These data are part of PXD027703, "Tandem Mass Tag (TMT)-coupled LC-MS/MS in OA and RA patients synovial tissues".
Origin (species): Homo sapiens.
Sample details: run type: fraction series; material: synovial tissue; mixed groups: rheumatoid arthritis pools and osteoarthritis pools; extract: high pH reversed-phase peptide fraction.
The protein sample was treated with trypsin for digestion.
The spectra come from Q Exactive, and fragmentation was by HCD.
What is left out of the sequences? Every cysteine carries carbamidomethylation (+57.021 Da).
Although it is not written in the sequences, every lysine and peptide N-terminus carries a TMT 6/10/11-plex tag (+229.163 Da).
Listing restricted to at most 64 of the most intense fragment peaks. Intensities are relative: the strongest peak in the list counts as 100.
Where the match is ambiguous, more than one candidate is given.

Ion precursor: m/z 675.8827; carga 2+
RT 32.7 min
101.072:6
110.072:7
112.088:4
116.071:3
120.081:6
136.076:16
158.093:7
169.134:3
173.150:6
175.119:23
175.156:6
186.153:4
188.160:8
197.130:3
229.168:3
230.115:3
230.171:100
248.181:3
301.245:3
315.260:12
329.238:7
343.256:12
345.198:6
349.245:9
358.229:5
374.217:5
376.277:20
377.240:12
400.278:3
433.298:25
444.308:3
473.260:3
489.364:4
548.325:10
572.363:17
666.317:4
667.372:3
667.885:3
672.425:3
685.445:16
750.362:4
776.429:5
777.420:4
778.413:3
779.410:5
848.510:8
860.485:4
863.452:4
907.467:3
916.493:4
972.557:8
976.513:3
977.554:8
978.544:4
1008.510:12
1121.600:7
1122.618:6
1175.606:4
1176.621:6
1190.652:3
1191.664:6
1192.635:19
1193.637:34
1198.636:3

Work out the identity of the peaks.
101.07 imm Q | 112.09 imm R-17 | 136.08 imm Y | 158.09 y1-17 | 175.12 y1 | 230.17 tag ion | 315.26 a1 | 343.26 b1 | 374.22 y3 | 444.31 b2 | 572.36 b3 | 666.32 y5 | 667.37 p-17(2+) | 685.45 b4 | 779.41 y6 | 848.51 b5 | 907.47 y7 | 977.55 b6 | 1008.51 y8

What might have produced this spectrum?
LTQLYEQAR [99%]

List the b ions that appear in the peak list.
b1, b2, b3, b4, b5 and b6.

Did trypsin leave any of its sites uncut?
The peptide contains none.